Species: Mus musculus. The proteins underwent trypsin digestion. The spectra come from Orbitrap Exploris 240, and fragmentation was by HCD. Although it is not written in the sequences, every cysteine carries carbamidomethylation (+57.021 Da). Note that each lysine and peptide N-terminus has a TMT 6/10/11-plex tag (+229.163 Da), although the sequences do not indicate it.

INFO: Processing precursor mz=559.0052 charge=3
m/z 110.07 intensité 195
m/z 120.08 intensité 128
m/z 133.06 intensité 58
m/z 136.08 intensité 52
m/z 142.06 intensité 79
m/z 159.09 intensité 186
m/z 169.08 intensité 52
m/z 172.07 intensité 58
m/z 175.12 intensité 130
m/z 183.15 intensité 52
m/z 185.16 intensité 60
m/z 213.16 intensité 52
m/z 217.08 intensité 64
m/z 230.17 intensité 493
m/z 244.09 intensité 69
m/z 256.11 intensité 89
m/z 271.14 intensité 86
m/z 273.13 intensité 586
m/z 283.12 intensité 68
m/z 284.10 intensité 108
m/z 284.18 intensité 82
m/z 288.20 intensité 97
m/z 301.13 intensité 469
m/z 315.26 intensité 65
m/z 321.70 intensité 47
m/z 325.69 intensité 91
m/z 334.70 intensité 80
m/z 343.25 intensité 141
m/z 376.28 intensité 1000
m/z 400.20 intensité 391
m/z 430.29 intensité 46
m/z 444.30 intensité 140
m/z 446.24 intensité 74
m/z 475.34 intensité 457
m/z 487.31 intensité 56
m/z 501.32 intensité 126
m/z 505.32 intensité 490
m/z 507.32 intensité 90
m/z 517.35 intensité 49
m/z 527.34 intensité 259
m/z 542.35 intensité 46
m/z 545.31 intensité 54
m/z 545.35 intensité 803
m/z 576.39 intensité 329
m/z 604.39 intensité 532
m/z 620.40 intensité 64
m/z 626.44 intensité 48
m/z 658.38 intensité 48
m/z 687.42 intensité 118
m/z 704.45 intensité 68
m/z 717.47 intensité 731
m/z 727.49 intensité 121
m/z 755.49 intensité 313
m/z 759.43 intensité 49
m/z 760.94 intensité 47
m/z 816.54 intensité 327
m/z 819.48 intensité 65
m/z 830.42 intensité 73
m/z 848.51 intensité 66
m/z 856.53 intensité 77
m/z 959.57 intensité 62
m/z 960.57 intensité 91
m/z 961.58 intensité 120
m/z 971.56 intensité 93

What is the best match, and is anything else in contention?
ITTPLTDQTVK
Certainty: 0.99

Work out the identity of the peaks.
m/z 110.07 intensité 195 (none)
m/z 120.08 intensité 128 (none)
m/z 133.06 intensité 58 (none)
m/z 136.08 intensité 52 (none)
m/z 142.06 intensité 79 (none)
m/z 159.09 intensité 186 (none)
m/z 169.08 intensité 52 (none)
m/z 172.07 intensité 58 (none)
m/z 175.12 intensité 130 (none)
m/z 183.15 intensité 52 (none)
m/z 185.16 intensité 60 (none)
m/z 213.16 intensité 52 (none)
m/z 217.08 intensité 64 (none)
m/z 230.17 intensité 493 (whole tag)
m/z 244.09 intensité 69 (none)
m/z 256.11 intensité 89 (none)
m/z 271.14 intensité 86 (none)
m/z 273.13 intensité 586 (none)
m/z 283.12 intensité 68 (none)
m/z 284.10 intensité 108 (none)
m/z 284.18 intensité 82 (none)
m/z 288.20 intensité 97 (none)
m/z 301.13 intensité 469 (none)
m/z 315.26 intensité 65 (a1)
m/z 321.70 intensité 47 (none)
m/z 325.69 intensité 91 (none)
m/z 334.70 intensité 80 (none)
m/z 343.25 intensité 141 (b1)
m/z 376.28 intensité 1000 (y1)
m/z 400.20 intensité 391 (none)
m/z 430.29 intensité 46 (none)
m/z 444.30 intensité 140 (b2)
m/z 446.24 intensité 74 (none)
m/z 475.34 intensité 457 (y2)
m/z 487.31 intensité 56 (none)
m/z 501.32 intensité 126 (none)
m/z 505.32 intensité 490 (none)
m/z 507.32 intensité 90 (none)
m/z 517.35 intensité 49 (a3)
m/z 527.34 intensité 259 (b3-H2O)
m/z 542.35 intensité 46 (none)
m/z 545.31 intensité 54 (none)
m/z 545.35 intensité 803 (b3)
m/z 576.39 intensité 329 (y3)
m/z 604.39 intensité 532 (none)
m/z 620.40 intensité 64 (none)
m/z 626.44 intensité 48 (none)
m/z 658.38 intensité 48 (none)
m/z 687.42 intensité 118 (y4-NH3)
m/z 704.45 intensité 68 (y4)
m/z 717.47 intensité 731 (none)
m/z 727.49 intensité 121 (a5)
m/z 755.49 intensité 313 (b5)
m/z 759.43 intensité 49 (none)
m/z 760.94 intensité 47 (none)
m/z 816.54 intensité 327 (none)
m/z 819.48 intensité 65 (y5)
m/z 830.42 intensité 73 (none)
m/z 848.51 intensité 66 (none)
m/z 856.53 intensité 77 (b6)
m/z 959.57 intensité 62 (none)
m/z 960.57 intensité 91 (none)
m/z 961.58 intensité 120 (none)
m/z 971.56 intensité 93 (b7)